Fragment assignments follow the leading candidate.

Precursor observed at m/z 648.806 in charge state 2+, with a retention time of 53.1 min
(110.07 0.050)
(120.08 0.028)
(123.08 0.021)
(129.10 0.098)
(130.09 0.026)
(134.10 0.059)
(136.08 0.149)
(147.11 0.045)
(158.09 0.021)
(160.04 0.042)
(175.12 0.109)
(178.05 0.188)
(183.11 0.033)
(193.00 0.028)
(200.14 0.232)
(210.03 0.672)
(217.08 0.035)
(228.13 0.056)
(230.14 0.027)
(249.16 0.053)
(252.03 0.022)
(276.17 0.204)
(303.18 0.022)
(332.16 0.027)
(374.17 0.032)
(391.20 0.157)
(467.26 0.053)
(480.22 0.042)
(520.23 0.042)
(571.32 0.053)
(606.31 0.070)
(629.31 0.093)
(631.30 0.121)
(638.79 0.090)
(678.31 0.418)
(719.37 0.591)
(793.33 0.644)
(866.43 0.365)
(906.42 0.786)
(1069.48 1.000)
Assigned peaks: 1069.48: y9 | 906.42: b8 | 793.33: y7 | 678.31: y6 | 200.14: a2 | 276.17: y2 | 391.20: b3 | 136.08: imm Y | 175.12: y1 | 228.13: b2 | 520.23: y4 | 217.08: int(DT) | 374.17: b3-NH3 | 158.09: y1-NH3
Possible peptides:
- NLYLDSAEDTR, probability 0.99
Modified residues: none
Monoisotopic mass: 1295.5994 Da
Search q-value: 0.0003
Species: Chlamydomonas reinhardtii

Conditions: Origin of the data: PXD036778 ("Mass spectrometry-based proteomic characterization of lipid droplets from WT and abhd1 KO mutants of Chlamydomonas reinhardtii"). Organism of origin: Chlamydomonas reinhardtii. Lipid droplets isolated by sucrose gradient flotation from French-press lysed N-starved cells, detergent and salt washed, trypsin digested, nanoLC-MS/MS on Q Exactive HF, label-free. Sample details: material: isolated lipid droplets; treatment: nitrogen starvation; genotype: abhd1-1 knockout. The protein sample was treated with trypsin for digestion. Mass spectrometer: Q Exactive HF.